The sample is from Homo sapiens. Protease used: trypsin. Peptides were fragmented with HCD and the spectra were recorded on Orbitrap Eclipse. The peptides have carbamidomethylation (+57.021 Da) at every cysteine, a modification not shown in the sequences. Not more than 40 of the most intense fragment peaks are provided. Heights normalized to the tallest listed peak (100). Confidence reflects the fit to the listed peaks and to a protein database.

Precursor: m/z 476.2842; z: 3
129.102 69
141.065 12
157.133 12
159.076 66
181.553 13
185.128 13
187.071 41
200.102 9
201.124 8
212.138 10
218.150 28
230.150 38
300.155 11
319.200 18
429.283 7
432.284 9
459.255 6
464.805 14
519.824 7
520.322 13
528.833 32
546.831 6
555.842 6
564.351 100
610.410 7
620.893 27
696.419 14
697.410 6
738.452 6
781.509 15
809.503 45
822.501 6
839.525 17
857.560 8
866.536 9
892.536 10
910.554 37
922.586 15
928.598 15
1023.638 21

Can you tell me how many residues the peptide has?
Residues: 14.

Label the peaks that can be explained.
AI-CO internal = 157.133 | a2 = 159.076 | AI internal = 185.128 | b2 = 187.071 | AQ internal = 200.102 | y2-NH3 = 201.124 | TK-H2O internal = 212.138 | y2 = 218.150 | TK internal = 230.150 | b3 = 300.155 | y3 = 319.200 | y8²⁺ = 429.283 | y4 = 432.284 | y9²⁺ = 464.805 | y10-H2O²⁺ = 519.824 | y10-NH3²⁺ = 520.322 | y10²⁺ = 528.833 | y11-NH3²⁺ = 555.842 | y11²⁺ = 564.351 | y12²⁺ = 620.893 | y8 = 857.560 | y9 = 928.598

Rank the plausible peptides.
DAIAQAVRGLITKA - firm

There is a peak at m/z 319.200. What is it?
m/z 319.200 is y3: the last 3 residues (TKA), charge 1+.

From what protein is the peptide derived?
Transketolase (TKT, P29401), residues 610 to 623.

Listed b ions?
b2 and b3.

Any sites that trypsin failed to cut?
Cleavage was missed after R8 and K13, for a total of 2.